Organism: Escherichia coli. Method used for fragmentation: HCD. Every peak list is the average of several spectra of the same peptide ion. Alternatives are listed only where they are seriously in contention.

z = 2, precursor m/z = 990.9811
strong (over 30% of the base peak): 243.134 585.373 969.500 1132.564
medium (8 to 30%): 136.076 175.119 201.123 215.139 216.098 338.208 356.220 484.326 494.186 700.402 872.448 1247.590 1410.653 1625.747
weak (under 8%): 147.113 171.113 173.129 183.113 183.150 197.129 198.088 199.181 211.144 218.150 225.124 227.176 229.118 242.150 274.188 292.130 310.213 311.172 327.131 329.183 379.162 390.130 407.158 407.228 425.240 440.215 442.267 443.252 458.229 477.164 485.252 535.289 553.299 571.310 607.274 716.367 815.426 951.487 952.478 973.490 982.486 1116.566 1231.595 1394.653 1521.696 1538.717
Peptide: ELLSQYDF(+15.99)PGDDTPIVR (firm, 99%)
Calculated monoisotopic mass: 1979.9476 Da
Backbone bonds with an ion: 14 of 16
Order not shown by the fragments: E1-L2, P14-I15
Identified fragments: y9+ (969.50), b2+ (243.13), y10+ (1132.56), y5+ (585.37), y11+ (1247.59), a2+ (215.14), y12+ (1410.65), y1+ (175.12), internal SQ (216.10), y4+ (484.33), y6+ (700.40), y14+ (1625.75), imm Y (136.08), b3-H2O+ (338.21), internal LS (201.12), y8+ (872.45), b3+ (356.22), internal SQYD (494.19), b4-H2O+ (425.24), b2-H2O+ (225.12), internal PI-CO (183.15), internal LSQ (329.18), y13+ (1538.72), internal QYD (407.16), internal LSQ-H2O (311.17), internal LS-H2O (183.11), y9++ (485.25), b5-H2O+ (553.30), internal PI (211.14), b6-H2O+ (716.37), y2+ (274.19), internal SQ-H2O (198.09), y13-NH3+ (1521.70), internal SQY (379.16), internal LL (227.18), b4+ (443.25), internal PIV (310.21), b5+ (571.31), y7+ (815.43), internal LS-CO (173.13), y9-H2O+ (951.49), internal LL-CO (199.18), y9-NH3+ (952.48), internal QY (292.13), internal LLSQ (442.27)